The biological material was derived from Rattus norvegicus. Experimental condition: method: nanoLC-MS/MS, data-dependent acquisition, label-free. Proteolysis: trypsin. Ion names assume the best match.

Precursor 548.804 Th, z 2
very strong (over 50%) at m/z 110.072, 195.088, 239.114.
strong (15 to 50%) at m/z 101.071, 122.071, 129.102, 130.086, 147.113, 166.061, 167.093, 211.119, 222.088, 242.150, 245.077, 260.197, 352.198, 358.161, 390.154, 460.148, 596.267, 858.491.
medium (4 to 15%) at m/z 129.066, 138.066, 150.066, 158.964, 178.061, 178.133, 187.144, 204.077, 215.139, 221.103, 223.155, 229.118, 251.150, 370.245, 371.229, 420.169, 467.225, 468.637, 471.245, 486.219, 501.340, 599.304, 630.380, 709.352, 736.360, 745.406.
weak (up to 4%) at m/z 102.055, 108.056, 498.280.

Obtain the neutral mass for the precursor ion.
1095.593 Da [(m/z − 1.00728) × 2].

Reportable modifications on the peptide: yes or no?
Yes. Present: deamidation on N4.

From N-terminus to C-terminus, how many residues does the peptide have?
Its length is 9 residues.

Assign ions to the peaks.
147.113 y1 +K | 260.197 y2 +I | 501.340 y4 +LQ | 630.380 y5 +E | 745.406 y6 +N[Deamidated] | 858.491 y7 +L | 498.280 y8++ +H | 239.114 b2 +TH | 352.198 b3 +L | 467.225 b4 +N[Deamidated] | 596.267 b5 +E | 709.352 b6 +L | 129.102 y1-H2O | 130.086 y1-NH3 | 370.245 y3-H2O | 371.229 y3-NH3 | 221.103 b2-H2O | 211.119 a2 | 223.155 HL-CO internal | 229.118 LN[Deamidated] internal | 242.150 LQ internal | 245.077 N[Deamidated]E internal | 251.150 HL internal | 358.161 LN[Deamidated]E internal | 471.245 LN[Deamidated]EL internal | 486.219 N[Deamidated]ELQ internal | 101.071 imm Q | 102.055 imm E | 110.072 imm H

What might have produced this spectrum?
THLN[Deamidated]ELQIK
Assignment confidence: confident